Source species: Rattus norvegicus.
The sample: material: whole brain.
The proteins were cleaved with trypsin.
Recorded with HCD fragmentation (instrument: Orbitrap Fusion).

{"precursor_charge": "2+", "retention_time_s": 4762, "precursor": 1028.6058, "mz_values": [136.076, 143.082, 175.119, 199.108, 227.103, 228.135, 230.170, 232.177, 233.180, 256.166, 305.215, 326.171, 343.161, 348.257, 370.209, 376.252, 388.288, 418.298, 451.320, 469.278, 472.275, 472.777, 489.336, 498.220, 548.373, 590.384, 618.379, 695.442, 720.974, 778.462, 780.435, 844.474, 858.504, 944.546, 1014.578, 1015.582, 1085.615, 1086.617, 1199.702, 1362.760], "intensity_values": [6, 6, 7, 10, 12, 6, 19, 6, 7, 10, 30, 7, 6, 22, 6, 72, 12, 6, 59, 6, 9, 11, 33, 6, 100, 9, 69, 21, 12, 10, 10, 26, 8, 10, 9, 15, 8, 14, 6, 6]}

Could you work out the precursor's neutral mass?
2055.197 Da = 2 × (m/z − 1.00728).

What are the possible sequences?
{"(tmtpro)-ALEPEVAALYFPK(tmtpro)": 0.99}

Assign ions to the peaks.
[(136.076, "immonium Y"), (143.082, "int AA"), (199.108, "int EP-CO"), (227.103, "int EP"), (256.166, "int AAL"), (305.215, "cleaved tag"), (326.171, "int PEV"), (348.257, "a1"), (376.252, "b1"), (451.320, "y1"), (489.336, "b2"), (548.373, "y2"), (590.384, "a3"), (618.379, "b3"), (695.442, "y3"), (844.474, "b5"), (858.504, "y4"), (1014.578, "b7"), (1085.615, "b8")]

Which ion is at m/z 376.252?
You are looking at b1 at m/z 376.252, which corresponds to the first residue (A), charge 1+.